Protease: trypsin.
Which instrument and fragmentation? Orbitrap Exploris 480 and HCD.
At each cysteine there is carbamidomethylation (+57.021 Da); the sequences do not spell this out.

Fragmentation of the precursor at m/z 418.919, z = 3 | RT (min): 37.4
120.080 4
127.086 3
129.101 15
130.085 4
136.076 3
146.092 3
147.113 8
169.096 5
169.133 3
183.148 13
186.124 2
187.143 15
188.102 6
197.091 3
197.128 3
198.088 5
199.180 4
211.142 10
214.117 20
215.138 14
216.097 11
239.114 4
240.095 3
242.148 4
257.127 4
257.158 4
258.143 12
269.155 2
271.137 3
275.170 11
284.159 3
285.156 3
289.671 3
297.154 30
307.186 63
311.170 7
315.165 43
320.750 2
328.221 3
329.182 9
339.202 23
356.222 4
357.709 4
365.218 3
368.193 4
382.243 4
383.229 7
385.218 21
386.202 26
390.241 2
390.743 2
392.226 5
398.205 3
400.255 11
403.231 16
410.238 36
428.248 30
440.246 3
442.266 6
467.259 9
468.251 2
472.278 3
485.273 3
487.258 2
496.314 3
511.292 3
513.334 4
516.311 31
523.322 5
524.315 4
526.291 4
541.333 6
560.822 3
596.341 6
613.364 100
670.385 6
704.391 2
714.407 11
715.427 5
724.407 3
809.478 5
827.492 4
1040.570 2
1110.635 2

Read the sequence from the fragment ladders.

For the precursor at m/z 418.919 in charge state 3+, the neutral mass is 1253.735 Da.

y ladder (C-terminus first), start = water + proton (19.018):
y1 147.113: +128.095 = K
y2 275.170: +128.057 = Q
y3 403.231: +128.061 = Q
y4 516.311: +113.080 = L/I
y5 613.364: +97.053 = P
y6 714.407: +101.043 = T
y7 827.492: +113.085 = L/I
Last y ion to MH+: 427.25 = residues left unassigned

b ladder, read from the N-terminal end, beginning with a proton (1.007):
b2 214.117: +213.110 = a gap that could be G + R, or N + V
b3 315.165: +101.048 = T
b4 428.248: +113.083 = L/I
b5 541.333: +113.085 = L/I

Sequence with mass gaps: {213.110}TLLTPLQQK. Leu and Ile weigh the same, so both are written L.

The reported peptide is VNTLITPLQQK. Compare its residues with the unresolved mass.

The gap of 213.110 is VN, calculated 213.111.
Calculated mass 1253.734 Da; observed 1253.735 Da.

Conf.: confident, 99%
Fragment assignments: y1-H2O+ (129.10) | y1-NH3+ (130.09) | y1+ (147.11) | internal PL-CO (183.15) | a2+ (186.12) | internal TL-CO (187.14) | internal NT-CO (188.10) | b2-NH3+ (197.09) | internal TL-H2O (197.13) | internal NT-H2O (198.09) | internal PL (211.14) | b2+ (214.12) | internal TL (215.14) | internal NT (216.10) | internal LQ (242.15) | y2-H2O+ (257.16) | y2-NH3+ (258.14) | y2+ (275.17) | b3-H2O+ (297.15) | y5++ (307.19) | internal NTL-H2O (311.17) | b3+ (315.17) | internal TLI (328.22) | internal NTL (329.18) | internal PLQ (339.20) | y6++ (357.71) | y3-H2O+ (385.22) | y3-NH3+ (386.20) | a4+ (400.26) | y3+ (403.23) | b4-H2O+ (410.24) | b4+ (428.25) | internal TPLQ (440.25) | internal NTLI (442.27) | internal PLQQ (467.26) | a5+ (513.33) | y4+ (516.31) | b5-H2O+ (523.32) | b5+ (541.33) | y5-NH3+ (596.34) | y5+ (613.36) | y6+ (714.41) | y7-H2O+ (809.48) | y7+ (827.49)